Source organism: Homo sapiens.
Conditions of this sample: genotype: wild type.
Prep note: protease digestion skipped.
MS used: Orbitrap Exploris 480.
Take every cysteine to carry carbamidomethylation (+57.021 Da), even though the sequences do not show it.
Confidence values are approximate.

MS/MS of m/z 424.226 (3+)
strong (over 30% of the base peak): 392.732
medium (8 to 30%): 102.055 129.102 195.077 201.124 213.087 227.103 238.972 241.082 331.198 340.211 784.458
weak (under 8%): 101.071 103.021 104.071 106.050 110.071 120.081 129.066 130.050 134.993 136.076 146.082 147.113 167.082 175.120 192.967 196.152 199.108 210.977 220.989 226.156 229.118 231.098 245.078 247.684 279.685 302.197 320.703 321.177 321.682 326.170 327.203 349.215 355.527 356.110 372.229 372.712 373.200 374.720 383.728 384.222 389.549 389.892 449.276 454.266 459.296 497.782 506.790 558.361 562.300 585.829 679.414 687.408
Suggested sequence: EEDLPEVKPKS (99%)
Formula: C55H91N13O21
Intensity explained: 63%
Bonds covered: 8 of 10
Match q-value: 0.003
Marked peaks: {"102.06": "a1", "106.05": "y1", "199.11": "int. PE-CO", "201.12": "int. DL-CO", "226.16": "int. KP", "227.10": "int. PE", "229.12": "int. DL", "231.10": "a2", "241.08": "b2-H2O", "245.08": "int. ED", "279.69": "y5^2+", "326.17": "int. DLP", "331.20": "y3", "356.11": "b3-H2O", "383.73": "y7-H2O^2+", "384.22": "y7-NH3^2+", "392.73": "y7^2+", "449.28": "y8^2+", "454.27": "int. PEVK", "459.30": "y4", "497.78": "y9-H2O^2+", "506.79": "y9^2+", "558.36": "y5", "562.30": "y10-H2O^2+", "679.41": "int. PEVKPK", "687.41": "y6", "784.46": "y7"}